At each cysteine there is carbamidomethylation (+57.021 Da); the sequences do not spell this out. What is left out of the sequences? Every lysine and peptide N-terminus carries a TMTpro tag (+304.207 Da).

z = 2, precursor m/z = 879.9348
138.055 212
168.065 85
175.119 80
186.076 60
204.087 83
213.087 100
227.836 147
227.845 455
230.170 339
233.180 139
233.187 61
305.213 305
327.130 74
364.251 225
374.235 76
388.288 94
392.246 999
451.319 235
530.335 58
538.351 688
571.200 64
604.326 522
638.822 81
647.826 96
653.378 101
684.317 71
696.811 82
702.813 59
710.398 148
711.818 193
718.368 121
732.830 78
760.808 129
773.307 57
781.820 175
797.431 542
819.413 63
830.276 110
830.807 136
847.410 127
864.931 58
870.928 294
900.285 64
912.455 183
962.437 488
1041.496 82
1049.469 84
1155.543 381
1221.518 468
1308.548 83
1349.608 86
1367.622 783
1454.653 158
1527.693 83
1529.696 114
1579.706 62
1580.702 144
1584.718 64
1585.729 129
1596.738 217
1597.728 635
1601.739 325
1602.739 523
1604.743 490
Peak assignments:
int PD: 213.087
cleaved tag: 305.213
int PDN: 327.130
a_1: 364.251
b_1: 392.246
y_1: 451.319
y_2: 538.351
int PDNED: 571.200
b_3: 604.326
y_3: 653.378
y_10(2+): 684.317
y_4: 710.398
b_4: 718.368
y_5: 797.431
a_5: 819.413
b_5: 847.410
precursor-H2O(2+): 870.928
y_6: 912.455
b_6: 962.437
y_7: 1041.496
b_7: 1049.469
y_8: 1155.543
b_9: 1221.518
b_10: 1308.548
y_10-H2O: 1349.608
y_10: 1367.622
Top hit: SPDNEDSGDSK
Probability correct: 99%
Mods: only the fixed ones; Elemental formula: C59[13C]14H117N15[15N]4O30; Precursor mass error: -0.8 ppm; Matched intensity: 54%; Backbone bonds with an ion: 9 of 10; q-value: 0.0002; Taxon: Homo sapiens; Residues the ladder does not order: P2-D3

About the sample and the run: This one is from Homo sapiens. Conditions of this sample: method: TMTpro 18-plex, Orbitrap HCD MS2. Proteins were proteolysed with trypsin. Precursors were fragmented using HCD.